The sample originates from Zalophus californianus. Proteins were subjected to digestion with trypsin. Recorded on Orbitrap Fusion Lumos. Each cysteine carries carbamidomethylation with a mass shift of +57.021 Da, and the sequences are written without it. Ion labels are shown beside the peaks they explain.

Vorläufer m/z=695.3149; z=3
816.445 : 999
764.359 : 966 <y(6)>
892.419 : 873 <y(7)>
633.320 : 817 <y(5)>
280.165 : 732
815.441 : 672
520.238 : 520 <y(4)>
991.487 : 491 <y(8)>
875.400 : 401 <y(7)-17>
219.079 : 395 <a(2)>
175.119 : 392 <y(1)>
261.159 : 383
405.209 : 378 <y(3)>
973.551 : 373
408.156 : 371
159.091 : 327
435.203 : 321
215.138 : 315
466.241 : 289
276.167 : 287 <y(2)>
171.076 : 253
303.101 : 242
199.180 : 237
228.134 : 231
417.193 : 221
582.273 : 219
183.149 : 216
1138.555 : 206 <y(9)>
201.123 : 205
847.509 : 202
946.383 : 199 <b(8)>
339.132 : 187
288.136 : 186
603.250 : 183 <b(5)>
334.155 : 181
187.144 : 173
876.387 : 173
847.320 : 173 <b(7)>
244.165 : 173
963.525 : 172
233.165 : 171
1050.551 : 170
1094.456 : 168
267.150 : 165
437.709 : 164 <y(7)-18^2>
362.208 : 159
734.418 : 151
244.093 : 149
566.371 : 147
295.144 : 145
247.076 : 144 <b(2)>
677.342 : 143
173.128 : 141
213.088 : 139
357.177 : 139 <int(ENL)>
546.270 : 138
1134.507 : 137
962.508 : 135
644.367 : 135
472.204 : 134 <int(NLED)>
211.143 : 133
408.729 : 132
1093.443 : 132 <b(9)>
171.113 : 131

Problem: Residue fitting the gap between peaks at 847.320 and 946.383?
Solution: The residue mass of valine (V) is 99.068, which matches the gap of 99.063.

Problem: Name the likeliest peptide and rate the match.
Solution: DMENLEDVFVQMLDETR, 99%

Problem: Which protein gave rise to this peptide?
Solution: Complement factor B (CFB, A0A6J2DV32), residues 457 to 473.

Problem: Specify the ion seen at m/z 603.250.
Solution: The ion at m/z 603.250 is b(5), corresponding to the first 5 residues (DMENL), charge 1+.